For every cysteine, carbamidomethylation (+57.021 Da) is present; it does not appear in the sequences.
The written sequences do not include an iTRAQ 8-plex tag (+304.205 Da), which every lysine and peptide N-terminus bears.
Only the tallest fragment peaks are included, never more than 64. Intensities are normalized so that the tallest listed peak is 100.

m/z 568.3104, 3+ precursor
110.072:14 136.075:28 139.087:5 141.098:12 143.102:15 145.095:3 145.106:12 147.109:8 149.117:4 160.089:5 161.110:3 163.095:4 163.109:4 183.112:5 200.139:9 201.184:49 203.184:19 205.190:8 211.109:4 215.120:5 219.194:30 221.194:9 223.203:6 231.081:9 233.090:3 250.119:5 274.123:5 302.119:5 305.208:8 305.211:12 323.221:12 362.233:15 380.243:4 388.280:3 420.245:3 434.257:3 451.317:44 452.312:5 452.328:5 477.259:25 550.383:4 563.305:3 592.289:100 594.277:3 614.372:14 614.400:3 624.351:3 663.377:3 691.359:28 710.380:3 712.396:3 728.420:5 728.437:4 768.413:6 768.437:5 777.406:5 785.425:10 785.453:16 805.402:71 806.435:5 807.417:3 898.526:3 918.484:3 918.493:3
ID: GN[Deamidated]DVNLGNYK
Confidence: confident, 99%
Monoisotopic mass: 1701.9147 Da | Error: -3.1 ppm | Cleavages seen: 9 of 9 | Residues the ladder does not order: none
Peaks accounted for:
y1	451.317
y2	614.372
y3	728.420
y4	785.453
y5	898.526
b1	362.233
b2	477.259
b3	592.289
b4	691.359
b5	805.402
b6	918.484
y4-NH3	768.413
a5	777.406
Imm-Y	136.075
whole tag	305.211

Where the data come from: Sample species: Arachis hypogaea. Conditions of this sample: run type: fraction series; material: shell; extract: high-pH reversed-phase peptide fraction; itraq channels: mixed treatment conditions. Digestion protease: trypsin. Instrument of acquisition: TripleTOF 5600.